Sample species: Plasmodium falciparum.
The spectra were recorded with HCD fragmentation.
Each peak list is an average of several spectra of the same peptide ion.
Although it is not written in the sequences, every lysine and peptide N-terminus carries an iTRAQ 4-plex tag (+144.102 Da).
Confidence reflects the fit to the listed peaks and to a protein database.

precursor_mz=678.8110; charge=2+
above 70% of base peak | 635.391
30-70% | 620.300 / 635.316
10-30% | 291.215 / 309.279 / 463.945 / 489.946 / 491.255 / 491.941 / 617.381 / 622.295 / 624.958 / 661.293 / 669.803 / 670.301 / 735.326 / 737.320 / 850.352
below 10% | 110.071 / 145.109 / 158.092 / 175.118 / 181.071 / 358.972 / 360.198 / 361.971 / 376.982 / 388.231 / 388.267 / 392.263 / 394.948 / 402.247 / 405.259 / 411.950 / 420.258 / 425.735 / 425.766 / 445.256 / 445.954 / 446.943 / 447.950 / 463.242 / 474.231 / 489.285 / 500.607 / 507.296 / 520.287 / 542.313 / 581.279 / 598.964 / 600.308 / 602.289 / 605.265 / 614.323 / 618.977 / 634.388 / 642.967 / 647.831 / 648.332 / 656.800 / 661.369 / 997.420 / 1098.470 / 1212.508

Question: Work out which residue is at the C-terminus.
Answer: Arginine (R)

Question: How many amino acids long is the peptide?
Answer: Peptide length = 10 residues.

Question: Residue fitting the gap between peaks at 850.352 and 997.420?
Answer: That is a gap of 147.068, so it matches phenylalanine (F) (residue mass 147.068).

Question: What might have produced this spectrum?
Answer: NTFDDENTTR (almost certain)

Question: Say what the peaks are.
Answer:
145.11: tag ion
158.09: y1-NH3
175.12: y1
360.20: b2
474.23: y4-NH3
491.26: y4
602.29: y5-H2O
605.27: b4-NH3
620.30: y5
622.30: b4
669.80: parent-H2O^2
670.30: parent-NH3^2
735.33: y6
737.32: b5
850.35: y7
997.42: y8
1098.47: y9

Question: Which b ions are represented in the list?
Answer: b2, b4 and b5.